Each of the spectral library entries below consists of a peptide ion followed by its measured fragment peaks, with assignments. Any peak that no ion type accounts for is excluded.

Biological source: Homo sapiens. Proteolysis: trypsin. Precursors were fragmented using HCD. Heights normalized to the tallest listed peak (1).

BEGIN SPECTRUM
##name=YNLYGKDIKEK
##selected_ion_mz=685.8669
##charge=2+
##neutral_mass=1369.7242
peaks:
> <129.102, 0.23> "y(1)-H2O+"
> <130.086, 0.07> "y(1)-NH3+"
> <136.075, 0.50> "imm(Y)"
> <147.112, 0.04> "y(1)+"
> <258.143, 0.20> "y(2)-H2O+"
> <261.085, 0.12> "b(2)-NH3+"
> <276.155, 0.09> "y(2)+"
> <278.112, 1.00> "b(2)+"
> <391.196, 0.31> "b(3)+"
> <517.333, 0.10> "y(4)+"
> <547.318, 0.08> "y(9)++"
> <632.359, 0.10> "y(5)+"
> <817.475, 0.33> "y(7)+"
> <980.535, 0.36> "y(8)+"
END SPECTRUM
Match confidence: very high

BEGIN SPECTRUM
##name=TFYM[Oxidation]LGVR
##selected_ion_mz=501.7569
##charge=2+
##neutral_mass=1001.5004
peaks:
> <120.081, 0.28> "imm(F)"
> <136.076, 0.35> "imm(Y)"
> <158.092, 0.01> "y(1)-NH3+"
> <175.119, 0.10> "y(1)+"
> <221.128, 1.00> "a(2)+"
> <249.123, 0.15> "b(2)+"
> <274.187, 0.02> "y(2)+"
> <283.144, 0.10> "FY-CO internal"
> <311.106, 0.05> "YM[Oxidation] internal"
> <311.139, 0.02> "FY internal"
> <331.208, 0.12> "y(3)+"
> <345.699, 0.03> "y(6)-CH4SO++"
> <377.699, 0.04> "y(6)++"
> <394.177, 0.02> "b(3)-H2O+"
> <412.185, 0.03> "b(3)+"
> <427.266, 0.02> "y(4)-NH3+"
> <444.292, 0.18> "y(4)+"
> <527.329, 0.13> "y(5)-CH4SO+"
> <591.328, 0.17> "y(5)+"
> <690.393, 0.59> "y(6)-CH4SO+"
> <754.391, 0.43> "y(6)+"
> <837.464, 0.04> "y(7)-CH4SO+"
> <901.460, 0.04> "y(7)+"
END SPECTRUM
Match confidence: very high